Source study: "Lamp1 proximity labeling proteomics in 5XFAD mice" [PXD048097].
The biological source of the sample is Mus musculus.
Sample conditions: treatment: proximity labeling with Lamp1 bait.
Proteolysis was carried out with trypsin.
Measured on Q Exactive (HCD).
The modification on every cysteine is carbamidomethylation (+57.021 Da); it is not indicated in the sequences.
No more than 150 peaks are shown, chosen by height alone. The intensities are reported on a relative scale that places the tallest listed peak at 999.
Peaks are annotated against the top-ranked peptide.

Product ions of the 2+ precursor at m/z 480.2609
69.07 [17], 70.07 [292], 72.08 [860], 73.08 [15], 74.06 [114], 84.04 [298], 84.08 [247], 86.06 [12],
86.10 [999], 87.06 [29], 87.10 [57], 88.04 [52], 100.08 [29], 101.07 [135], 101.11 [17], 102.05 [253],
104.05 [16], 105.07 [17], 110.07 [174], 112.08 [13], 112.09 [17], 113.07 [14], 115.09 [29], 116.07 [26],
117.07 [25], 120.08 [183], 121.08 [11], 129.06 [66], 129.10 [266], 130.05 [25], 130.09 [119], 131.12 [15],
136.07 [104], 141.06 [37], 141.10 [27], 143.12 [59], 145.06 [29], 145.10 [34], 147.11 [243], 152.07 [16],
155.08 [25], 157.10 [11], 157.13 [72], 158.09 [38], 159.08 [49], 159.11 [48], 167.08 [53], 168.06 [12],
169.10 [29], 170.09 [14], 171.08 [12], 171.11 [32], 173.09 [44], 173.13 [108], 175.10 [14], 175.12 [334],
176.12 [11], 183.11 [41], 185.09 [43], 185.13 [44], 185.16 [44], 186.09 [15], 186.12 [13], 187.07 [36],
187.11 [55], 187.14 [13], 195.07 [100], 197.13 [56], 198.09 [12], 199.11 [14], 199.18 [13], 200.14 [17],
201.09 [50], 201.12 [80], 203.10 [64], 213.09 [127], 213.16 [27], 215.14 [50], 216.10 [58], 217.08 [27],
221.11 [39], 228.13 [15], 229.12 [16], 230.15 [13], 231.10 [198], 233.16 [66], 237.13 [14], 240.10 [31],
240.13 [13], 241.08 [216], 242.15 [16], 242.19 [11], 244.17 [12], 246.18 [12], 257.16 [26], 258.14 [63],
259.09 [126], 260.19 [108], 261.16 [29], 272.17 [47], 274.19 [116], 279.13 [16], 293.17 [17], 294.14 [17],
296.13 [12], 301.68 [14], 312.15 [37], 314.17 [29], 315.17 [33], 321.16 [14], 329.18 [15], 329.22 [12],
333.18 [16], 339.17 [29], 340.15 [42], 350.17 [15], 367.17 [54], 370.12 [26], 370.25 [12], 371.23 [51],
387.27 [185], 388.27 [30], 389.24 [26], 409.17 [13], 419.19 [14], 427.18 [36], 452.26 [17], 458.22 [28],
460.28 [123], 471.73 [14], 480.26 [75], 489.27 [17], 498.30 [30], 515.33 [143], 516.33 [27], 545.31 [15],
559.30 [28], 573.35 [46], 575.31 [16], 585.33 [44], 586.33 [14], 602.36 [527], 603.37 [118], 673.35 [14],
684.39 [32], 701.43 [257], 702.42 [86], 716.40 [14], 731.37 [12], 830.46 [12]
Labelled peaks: 72.08 -> immonium V; 73.08 -> immonium V M+1; 84.04 -> immonium E-H2O; 86.10 -> immonium L/I; 87.10 -> immonium L/I M+1; 101.07 -> immonium Q; 102.05 -> a1; 112.09 -> immonium R-NH3; 158.09 -> y1-NH3; 159.11 -> internal VS-CO; 169.10 -> internal VS-H2O; 175.12 -> y1; 176.12 -> y1 M+1; 185.16 -> internal LV-CO; 187.11 -> internal VS; 198.09 -> internal SQ-H2O; 201.12 -> internal EV-CO; 213.16 -> internal LV; 216.10 -> internal SQ; 229.12 -> internal EV; 231.10 -> a2; 241.08 -> b2-H2O; 242.15 -> internal QL; 257.16 -> y2-NH3; 259.09 -> b2; 274.19 -> y2; 293.17 -> y5-NH3++; 301.68 -> y5++; 315.17 -> internal VSQ; 329.18 -> internal SQL; 340.15 -> b3-H2O; 370.25 -> y3-NH3; 387.27 -> y3; 388.27 -> y3 M+1; 427.18 -> b4-H2O; 480.26 -> precursor++; 498.30 -> y4-NH3; 515.33 -> y4; 516.33 -> y4 M+1; 585.33 -> y5-NH3; 586.33 -> y5-NH3 M+1; 602.36 -> y5; 603.37 -> y5 M+1; 701.43 -> y6; 830.46 -> y7
Call: EEVSQLVR (prob. 99%)
Modifications: none
Elemental formula: C40H70N12O15
Error: -1.2 ppm
Explained intensity: 54%
Cleavages seen: 7 of 7
Observed mass: 958.507 Da
Order taken from the database: none